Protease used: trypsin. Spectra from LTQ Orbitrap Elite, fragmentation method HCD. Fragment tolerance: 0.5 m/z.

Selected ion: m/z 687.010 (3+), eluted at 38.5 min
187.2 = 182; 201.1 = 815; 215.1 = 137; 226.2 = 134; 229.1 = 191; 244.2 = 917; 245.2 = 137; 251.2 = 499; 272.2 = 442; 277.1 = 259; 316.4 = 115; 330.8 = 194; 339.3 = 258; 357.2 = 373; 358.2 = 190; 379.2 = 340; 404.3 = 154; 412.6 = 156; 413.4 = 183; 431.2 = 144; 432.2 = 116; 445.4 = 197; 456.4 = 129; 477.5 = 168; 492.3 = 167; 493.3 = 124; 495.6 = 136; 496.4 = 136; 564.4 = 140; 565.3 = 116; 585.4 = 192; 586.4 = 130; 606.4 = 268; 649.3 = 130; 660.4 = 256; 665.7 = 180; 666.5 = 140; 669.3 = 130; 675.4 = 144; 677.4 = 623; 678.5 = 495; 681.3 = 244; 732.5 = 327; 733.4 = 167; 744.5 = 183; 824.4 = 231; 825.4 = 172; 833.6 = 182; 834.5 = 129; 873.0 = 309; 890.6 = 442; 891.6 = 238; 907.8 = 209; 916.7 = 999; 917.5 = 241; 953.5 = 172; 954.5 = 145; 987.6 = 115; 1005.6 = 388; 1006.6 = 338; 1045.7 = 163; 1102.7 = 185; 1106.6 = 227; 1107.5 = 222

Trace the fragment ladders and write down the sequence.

Charge 3+ and m/z 687.010 put the neutral mass of the precursor at 2058.008 Da.

The y-ion series, read from the C-terminus, with a start of 19.018 (water plus a proton):
y2 244.2: +225.2 = tentatively K/Q + P, order unknown
y3 357.2: +113.0 = L/I
y4 456.4: +99.2 = V
y5 585.4: +129.0 = E
y6 732.5: +147.1 = F
y7 833.6: +101.1 = T
y8 890.6: +57.0 = G
y9 1005.6: +115.0 = D
y10 1106.6: +101.0 = T
Between the last y ion and the whole peptide (MH+): 952.4 = an unresolved gap

Start at 1.007 (a proton) and follow the b series from the N-terminus:
b2 251.2: +250.2 = tentatively C + F, or C + M(+15.99), or H + L/I, or S + Y, order unknown
b3 379.2: +128.0 = K/Q
b4 492.3: +113.1 = L/I
b5 606.4: +114.1 = N
b6 677.4: +71.0 = A
b7 824.4: +147.0 = possibly F, or M(+15.99)
b8 953.5: +129.1 = E

Putting the steps together: <250.2>(K/Q)LNA<147.0>ETDGTFEVL<225.2>. This is not a full sequence. L is written for L/I.

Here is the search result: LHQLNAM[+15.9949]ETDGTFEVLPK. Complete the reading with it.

LH accounts for the 250.2 gap (calc. 250.143).
M[+15.9949] accounts for the 147.0 gap (calc. 147.035).
PK accounts for the 225.2 gap (calc. 225.148).
Peptide mass: 2058.009 Da (calculated).

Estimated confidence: 99%
Peak assignments:
226.2,y2-H2O
244.2,y2
251.2,b2
339.3,b6++ or y3-H2O
357.2,y3
379.2,b3
456.4,y4
477.5,b8++
492.3,b4
585.4,y5
606.4,b5
660.4,b6-NH3
677.4,b6
681.3,p-H2O+++
732.5,y6
733.4,y6 M+1
824.4,b7
833.6,y7
890.6,y8
891.6,y8 M+1
953.5,b8
987.6,y9-H2O
1005.6,y9
1106.6,y10